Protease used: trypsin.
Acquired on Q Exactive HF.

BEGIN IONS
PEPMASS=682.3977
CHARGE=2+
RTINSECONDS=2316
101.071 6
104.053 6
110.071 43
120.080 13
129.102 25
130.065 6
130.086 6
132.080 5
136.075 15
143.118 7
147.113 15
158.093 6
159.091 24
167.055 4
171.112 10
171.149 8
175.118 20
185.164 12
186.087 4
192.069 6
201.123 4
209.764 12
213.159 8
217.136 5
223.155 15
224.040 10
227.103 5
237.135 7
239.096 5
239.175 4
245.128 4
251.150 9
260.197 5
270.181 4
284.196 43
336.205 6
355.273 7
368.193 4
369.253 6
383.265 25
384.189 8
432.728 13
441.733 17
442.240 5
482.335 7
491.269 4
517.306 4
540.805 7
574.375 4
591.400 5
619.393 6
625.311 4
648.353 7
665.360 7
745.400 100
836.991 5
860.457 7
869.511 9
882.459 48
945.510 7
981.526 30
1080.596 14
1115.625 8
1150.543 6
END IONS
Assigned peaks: 175.118 [y1 +R]; 517.306 [y5]; 648.353 [y6 +M]; 745.400 [y7 +P]; 882.459 [y8 +H]; 441.733 [y8²⁺]; 981.526 [y9 +V]; 491.269 [y9²⁺]; 1080.596 [y10 +V]; 540.805 [y10²⁺]; 171.112 [b2 +GL]; 284.196 [b3 +I]; 383.265 [b4 +V]; 482.335 [b5 +V]; 619.393 [b6 +H]; 158.093 [y1-NH3]; 432.728 [y8-H2O²⁺]; 143.118 [a2]; 591.400 [a6]; 185.164 [int(IV-CO)]; 213.159 [int(IV)]; 237.135 [int(VH)]; 336.205 [int(VVH)]; 104.053 [immonium M]; 110.071 [immonium H]
Peptide: GLIVVHPMTALGR (0.99)
Modified residues: none | Molecular formula: C61H106N18O15S | Mass error: +0.2 ppm | Matched intensity: 60% | Bonds covered: 8 of 12